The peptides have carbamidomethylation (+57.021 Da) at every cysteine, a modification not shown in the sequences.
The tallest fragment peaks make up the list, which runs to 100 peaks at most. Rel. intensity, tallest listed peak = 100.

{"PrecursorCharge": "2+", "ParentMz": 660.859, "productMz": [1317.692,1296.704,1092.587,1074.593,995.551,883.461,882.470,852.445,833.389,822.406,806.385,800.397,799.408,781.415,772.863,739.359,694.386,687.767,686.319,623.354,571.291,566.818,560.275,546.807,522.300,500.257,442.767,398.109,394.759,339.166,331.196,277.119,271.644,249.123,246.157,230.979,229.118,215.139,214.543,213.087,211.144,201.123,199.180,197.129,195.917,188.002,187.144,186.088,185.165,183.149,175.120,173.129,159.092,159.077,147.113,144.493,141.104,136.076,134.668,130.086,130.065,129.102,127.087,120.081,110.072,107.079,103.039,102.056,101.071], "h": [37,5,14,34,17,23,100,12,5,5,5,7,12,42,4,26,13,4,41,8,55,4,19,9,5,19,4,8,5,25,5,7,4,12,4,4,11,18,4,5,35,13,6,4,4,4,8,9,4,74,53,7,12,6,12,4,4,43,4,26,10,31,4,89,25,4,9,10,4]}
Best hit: LDPLTSATYALR (confidence 0.99)
Calculated mass: 1319.7085 Da; Matched intensity: 32%; Bonds covered: 8 of 11; Protein: Uncharacterized protein (Tb10.61.2110, Q388E7); Protein's organism: Trypanosoma brucei; Precursor neutral mass: 1319.703 Da
Ion assignments: imm. Y 136.076; y1 175.120; a2 201.123; b2 229.118; y4 522.300; y10^2+ 546.807; y5 623.354; y6 694.386; y7 781.415; b8 799.408; y8 882.470; y9 995.551; y10-H2O 1074.593; y10 1092.587

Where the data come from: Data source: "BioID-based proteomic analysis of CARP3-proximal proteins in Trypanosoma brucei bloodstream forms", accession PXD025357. Organism(s): Trypanosoma brucei. The sample: material: cells; time: bloodstream form. The enzyme used for digestion was trypsin. Analysis was carried out on Q Exactive. Peaks come from MaxQuant's processed lists, in which most multiply charged fragments are given as 1+.